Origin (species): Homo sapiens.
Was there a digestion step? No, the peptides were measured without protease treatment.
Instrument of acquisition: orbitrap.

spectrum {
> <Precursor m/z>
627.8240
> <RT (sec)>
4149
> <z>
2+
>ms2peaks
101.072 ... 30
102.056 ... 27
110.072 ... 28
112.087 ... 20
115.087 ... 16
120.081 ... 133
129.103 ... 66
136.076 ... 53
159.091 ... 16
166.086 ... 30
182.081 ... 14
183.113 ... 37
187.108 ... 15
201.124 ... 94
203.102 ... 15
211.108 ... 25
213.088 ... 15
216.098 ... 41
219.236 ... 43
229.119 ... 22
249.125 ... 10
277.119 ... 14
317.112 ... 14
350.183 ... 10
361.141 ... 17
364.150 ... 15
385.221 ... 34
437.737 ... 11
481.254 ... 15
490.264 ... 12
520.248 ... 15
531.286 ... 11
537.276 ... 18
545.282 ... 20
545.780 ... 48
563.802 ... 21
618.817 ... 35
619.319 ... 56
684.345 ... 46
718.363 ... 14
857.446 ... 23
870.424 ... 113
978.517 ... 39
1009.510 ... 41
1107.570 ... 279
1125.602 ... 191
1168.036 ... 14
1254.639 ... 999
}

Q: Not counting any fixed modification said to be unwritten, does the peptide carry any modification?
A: No, there is none to report.

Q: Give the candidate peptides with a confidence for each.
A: EVRWFRSQF
Conf.: almost certain
Not ruled out: none found

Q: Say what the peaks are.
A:
mz,ion
101.072,immonium Q
102.056,a1
112.087,immonium R-17
120.081,immonium F
159.091,immonium W
166.086,y1
201.124,a2
211.108,b2-18
216.098,internal SQ
229.119,b2
277.119,y2-17
364.150,y3-17
385.221,b3
437.737,b6(2+)
481.254,b7(2+)
520.248,y4-17
537.276,y4
545.282,b8(2+)
618.817,precursor-18(2+)
684.345,y5
718.363,b5
857.446,b6-17
870.424,y6
1009.510,y7-17
1107.570,y8-18
1125.602,y8
1254.639,precursor

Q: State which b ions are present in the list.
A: b2, b3, b5, b6, b7 and b8.

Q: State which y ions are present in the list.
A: y1, y4, y5, y6 and y8.